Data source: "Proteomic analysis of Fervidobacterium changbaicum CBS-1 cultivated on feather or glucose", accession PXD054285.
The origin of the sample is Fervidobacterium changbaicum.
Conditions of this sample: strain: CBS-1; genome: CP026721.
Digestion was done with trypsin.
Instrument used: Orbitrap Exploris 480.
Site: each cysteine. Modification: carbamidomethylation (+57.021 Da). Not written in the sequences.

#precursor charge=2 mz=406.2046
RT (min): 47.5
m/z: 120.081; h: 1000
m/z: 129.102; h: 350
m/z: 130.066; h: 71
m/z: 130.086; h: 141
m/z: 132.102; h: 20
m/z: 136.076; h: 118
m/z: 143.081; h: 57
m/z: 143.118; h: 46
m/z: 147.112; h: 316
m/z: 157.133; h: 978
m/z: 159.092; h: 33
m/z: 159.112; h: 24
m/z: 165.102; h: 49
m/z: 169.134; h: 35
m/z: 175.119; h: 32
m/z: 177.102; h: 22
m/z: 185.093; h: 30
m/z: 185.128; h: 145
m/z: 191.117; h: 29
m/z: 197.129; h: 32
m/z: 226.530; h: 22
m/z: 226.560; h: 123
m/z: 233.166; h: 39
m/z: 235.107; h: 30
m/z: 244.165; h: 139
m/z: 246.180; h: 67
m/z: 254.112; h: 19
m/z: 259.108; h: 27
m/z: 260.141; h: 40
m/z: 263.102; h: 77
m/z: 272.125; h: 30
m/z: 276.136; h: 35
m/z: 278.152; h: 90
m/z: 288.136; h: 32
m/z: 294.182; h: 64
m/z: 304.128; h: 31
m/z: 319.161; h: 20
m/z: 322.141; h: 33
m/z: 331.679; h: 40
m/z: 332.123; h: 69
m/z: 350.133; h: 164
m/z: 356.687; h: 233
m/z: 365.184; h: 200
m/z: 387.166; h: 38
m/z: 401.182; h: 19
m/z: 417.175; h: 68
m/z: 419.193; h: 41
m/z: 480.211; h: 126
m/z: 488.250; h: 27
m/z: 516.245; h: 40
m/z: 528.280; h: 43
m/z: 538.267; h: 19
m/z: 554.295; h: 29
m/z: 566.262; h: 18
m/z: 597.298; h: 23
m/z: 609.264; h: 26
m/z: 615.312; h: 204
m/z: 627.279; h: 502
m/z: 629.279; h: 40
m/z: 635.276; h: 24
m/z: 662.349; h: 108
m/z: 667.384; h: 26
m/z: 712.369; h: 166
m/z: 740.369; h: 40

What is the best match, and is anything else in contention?
AIFDSMK (prob. 0.99)

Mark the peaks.
Imm-F 120.081 | y1-H2O 129.102 | y1-NH3 130.086 | y1 147.112 | a2 157.133 | b2 185.128 | int FD-CO 235.107 | y2-H2O 260.141 | int FD 263.102 | y2 278.152 | int FDS-H2O 332.123 | int FDS 350.133 | y3 365.184 | y4 480.211 | b5-H2O 516.245 | y5-H2O 609.264 | y5 627.279 | y6 740.369

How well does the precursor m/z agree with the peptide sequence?
Computed m/z 406.2046, giving +0.1 ppm error.

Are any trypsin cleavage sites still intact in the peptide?
It has none.

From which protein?
ABC transporter substrate-binding protein (CBS1_03705, A0ABX5QR62), residues 368 to 374.

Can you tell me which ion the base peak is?
At m/z 120.081 the ion is Imm-F, which denotes the immonium ion of phenylalanine.